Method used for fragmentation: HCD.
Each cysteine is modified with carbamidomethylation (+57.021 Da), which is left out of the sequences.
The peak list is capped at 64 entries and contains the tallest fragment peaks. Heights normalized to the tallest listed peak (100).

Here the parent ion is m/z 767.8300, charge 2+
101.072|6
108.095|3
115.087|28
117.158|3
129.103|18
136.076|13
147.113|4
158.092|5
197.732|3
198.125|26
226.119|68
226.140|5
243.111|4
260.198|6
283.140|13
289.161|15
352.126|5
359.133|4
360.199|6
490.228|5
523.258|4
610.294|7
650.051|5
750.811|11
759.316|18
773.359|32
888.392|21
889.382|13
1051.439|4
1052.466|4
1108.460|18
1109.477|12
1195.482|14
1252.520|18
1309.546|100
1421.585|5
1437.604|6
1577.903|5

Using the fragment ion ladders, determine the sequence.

With m/z 767.8300 and charge 2+, the precursor has a neutral mass of 1533.645 Da.

The y ions, taken from the C-terminus, build up from water plus a proton (19.018):
y ion 289.161: +270.143 = a gap that could be N + R
y ion 360.199: +71.038 = A
y ion 523.258: +163.059 = Y
y ion 610.294: +87.036 = S
y ion 773.359: +163.065 = Y
y ion 888.392: +115.033 = D
y ion 1051.439: +163.047 = Y
y ion 1108.460: +57.021 = G
y ion 1252.520: +144.060 = a gap that could be G + S
y ion 1309.546: +57.026 = G
y ion 1437.604: +128.058 = Q
Gap between the last y ion and the whole peptide (MH+): 97.05 = P

b ions in order from the N-terminus, measured from a proton (1.007):
b2 226.119: +225.112 = a gap that could be P + Q
b3 283.140: +57.021 = G

These singly charged ions give only part of the sequence: PQG<gap 144.060>GYDYSYA<gap 270.143>.

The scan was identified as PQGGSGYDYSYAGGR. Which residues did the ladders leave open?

The gap of 144.060 is GS, calculated 144.053.
The gap of 270.143 is GGR, calculated 270.144.
The peptide's calculated mass is 1533.648 Da.

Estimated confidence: 0.99
Annotation: 101.07 -> immonium Q, 136.08 -> immonium Y, 158.09 -> y(1)-NH3, 198.13 -> a(2), 226.12 -> b(2), 243.11 -> internal QGG, 283.14 -> b(3), 289.16 -> y(3), 360.20 -> y(4), 523.26 -> y(5), 610.29 -> y(6), 759.32 -> p-NH3++, 773.36 -> y(7), 888.39 -> y(8), 1051.44 -> y(9), 1108.46 -> y(10), 1252.52 -> y(12), 1309.55 -> y(13), 1437.60 -> y(14)